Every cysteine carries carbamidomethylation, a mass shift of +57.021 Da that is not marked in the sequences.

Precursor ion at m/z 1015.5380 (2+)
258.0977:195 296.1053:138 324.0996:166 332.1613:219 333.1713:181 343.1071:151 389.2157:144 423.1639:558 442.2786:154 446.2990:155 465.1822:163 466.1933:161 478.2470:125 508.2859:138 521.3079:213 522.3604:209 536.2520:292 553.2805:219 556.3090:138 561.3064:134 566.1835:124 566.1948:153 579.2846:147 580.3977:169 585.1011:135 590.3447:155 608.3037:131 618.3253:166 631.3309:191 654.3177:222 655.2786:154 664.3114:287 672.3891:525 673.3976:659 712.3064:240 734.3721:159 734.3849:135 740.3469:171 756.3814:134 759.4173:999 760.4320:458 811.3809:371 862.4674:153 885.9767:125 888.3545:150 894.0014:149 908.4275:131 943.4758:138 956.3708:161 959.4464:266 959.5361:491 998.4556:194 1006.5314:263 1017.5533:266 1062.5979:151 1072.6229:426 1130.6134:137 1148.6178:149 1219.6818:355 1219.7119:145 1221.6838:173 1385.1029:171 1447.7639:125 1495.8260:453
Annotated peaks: 446.2990: y4, 672.3891: y6 +PE, 759.4173: y7 +S, 959.5361: y9 +TV, 1072.6229: y10 +L, 1219.6818: y11 +F, 885.9767: y16^2, 423.1639: b3 +VCY, 536.2520: b4 +I, 664.3114: b6 +AG, 811.3809: b7 +F, 1006.5314: prec-H2O^2, 389.2157: IAGF internal
Best hit: VCYIAGFFLTVSPESVLK, probability 0.99
Formula: C96H148N20O26S | Monoisotopic mass: 2029.0594 Da | Mass error: +1.0 ppm | Backbone bonds with an ion: 10 of 17 | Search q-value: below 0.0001 | Protein match: Adenosine kinase (ADK, P55263) | Residues: 181-198 | Precursor neutral mass: 2029.061 Da | Stretches of unproven order: V1-C2, A5-G6, T10-V11, P13-E14, S15-K18

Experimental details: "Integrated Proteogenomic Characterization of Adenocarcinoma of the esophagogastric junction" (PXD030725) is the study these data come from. Organism: Homo sapiens. Conditions of this sample: material: esophagogastric junction tissue. Digestion: trypsin. Run on autoflex.